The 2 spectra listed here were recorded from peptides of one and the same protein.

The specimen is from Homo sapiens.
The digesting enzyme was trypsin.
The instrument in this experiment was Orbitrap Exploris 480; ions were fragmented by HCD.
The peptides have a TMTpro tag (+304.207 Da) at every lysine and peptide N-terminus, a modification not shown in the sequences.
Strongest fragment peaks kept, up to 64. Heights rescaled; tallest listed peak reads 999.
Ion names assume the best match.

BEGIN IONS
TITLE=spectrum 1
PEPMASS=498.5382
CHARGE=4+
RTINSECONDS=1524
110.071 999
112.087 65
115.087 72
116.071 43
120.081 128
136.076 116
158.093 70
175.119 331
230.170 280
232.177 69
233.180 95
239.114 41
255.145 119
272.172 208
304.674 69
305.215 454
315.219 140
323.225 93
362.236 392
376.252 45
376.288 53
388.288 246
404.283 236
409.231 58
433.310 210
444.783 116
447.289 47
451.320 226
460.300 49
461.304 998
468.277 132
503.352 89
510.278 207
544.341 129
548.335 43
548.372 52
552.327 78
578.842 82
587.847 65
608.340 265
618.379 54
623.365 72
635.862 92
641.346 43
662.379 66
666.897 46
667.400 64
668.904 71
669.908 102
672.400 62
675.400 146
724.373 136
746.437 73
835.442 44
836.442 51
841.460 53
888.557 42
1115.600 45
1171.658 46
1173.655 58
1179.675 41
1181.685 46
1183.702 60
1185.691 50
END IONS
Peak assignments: 175.119 is y1, 272.172 is y2, 409.231 is y3, 510.278 is y4, 724.373 is y6, 578.842 is y7²⁺, 635.862 is y8²⁺, 362.236 is b1, 461.304 is b2, 608.340 is b3, 158.093 is y1-NH3, 255.145 is y2-NH3, 544.341 is b3-CH4SO, 433.310 is a2, 239.114 is int TH, 548.335 is int KD, 662.379 is int NKD, 110.071 is immonium H, 112.087 is immonium R-NH3, 305.215 is cleaved tag
Top candidate: GVM[+15.9949]INKDVTHPR (0.99)

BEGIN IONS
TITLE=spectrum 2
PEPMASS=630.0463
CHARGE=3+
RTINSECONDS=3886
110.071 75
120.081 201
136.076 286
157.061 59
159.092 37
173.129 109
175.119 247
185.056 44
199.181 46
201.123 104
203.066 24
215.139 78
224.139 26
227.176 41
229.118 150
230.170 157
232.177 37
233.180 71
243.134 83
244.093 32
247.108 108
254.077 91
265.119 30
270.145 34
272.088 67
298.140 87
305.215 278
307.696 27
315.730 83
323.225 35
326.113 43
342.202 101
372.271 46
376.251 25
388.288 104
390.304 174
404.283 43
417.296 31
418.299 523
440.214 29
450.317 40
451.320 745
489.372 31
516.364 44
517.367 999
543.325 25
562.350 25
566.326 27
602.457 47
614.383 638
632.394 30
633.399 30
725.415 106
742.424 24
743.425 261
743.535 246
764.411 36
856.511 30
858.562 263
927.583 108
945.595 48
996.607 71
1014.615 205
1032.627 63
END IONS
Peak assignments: 451.320 is y1, 614.383 is y2, 307.696 is y2²⁺, 743.425 is y3, 856.511 is y4, 418.299 is b1, 517.367 is b2, 743.535 is b4, 858.562 is b5, 945.595 is b6, 1032.627 is b7, 725.415 is y3-H2O, 927.583 is b6-H2O, 1014.615 is b7-H2O, 390.304 is a1, 489.372 is a2, 602.457 is a3, 173.129 is int SL-CO, 185.056 is int DS-H2O, 199.181 is int LL-CO, 201.123 is int SL, 203.066 is int DS, 215.139 is int LE-CO, 227.176 is int LL, 229.118 is int LD, 243.134 is int LE, 342.202 is int LLD, 136.076 is immonium Y, 305.215 is cleaved tag
Top candidate: IVLLDSSLEYK (0.99)

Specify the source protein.
T-complex protein 1 subunit gamma (CCT3, P49368).

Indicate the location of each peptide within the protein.
GVMINKDVTHPR (217-228), IVLLDSSLEYK (238-248).

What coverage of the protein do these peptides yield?
The covered part amounts to 23 of 545 residues (4%).